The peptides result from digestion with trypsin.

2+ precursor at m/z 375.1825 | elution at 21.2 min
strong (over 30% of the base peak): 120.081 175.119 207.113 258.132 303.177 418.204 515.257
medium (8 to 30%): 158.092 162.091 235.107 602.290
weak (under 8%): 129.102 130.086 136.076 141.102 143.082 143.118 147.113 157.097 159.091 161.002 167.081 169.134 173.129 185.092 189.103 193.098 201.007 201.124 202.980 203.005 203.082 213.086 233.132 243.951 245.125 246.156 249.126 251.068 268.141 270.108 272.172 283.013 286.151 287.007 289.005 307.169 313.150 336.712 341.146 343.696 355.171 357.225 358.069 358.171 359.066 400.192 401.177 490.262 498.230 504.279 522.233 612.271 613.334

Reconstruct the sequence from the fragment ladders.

Precursor record: m/z 375.1825 | charge 2+ | neutral mass 748.350 Da.

y series (read from the C-terminus; start 19.018, water plus a proton):
y1 175.119: +156.101 = R
y2 246.156: +71.037 = A
y3 303.177: +57.021 = G
y4 418.204: +115.027 = D
y5 515.257: +97.053 = P
y6 602.290: +87.033 = S
The whole peptide (MH+) lies 147.07 above the last y ion, matching F

Matched peptide: FSPDGAR. Calculated mass: 748.350 Da.

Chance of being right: 99%
Fragment annotation: 175.119: y1 +R, 246.156: y2 +A, 303.177: y3 +G, 418.204: y4 +D, 515.257: y5 +P, 258.132: y5++, 602.290: y6 +S, 235.107: b2 +FS, 158.092: y1-NH3, 286.151: y3-NH3, 400.192: y4-H2O, 401.177: y4-NH3, 498.230: y5-NH3, 249.126: y5-H2O++, 207.113: a2, 157.097: SP-CO internal, 167.081: SP-H2O internal, 185.092: SP internal, 213.086: PD internal, 270.108: PDG internal, 341.146: PDGA internal, 120.081: immonium F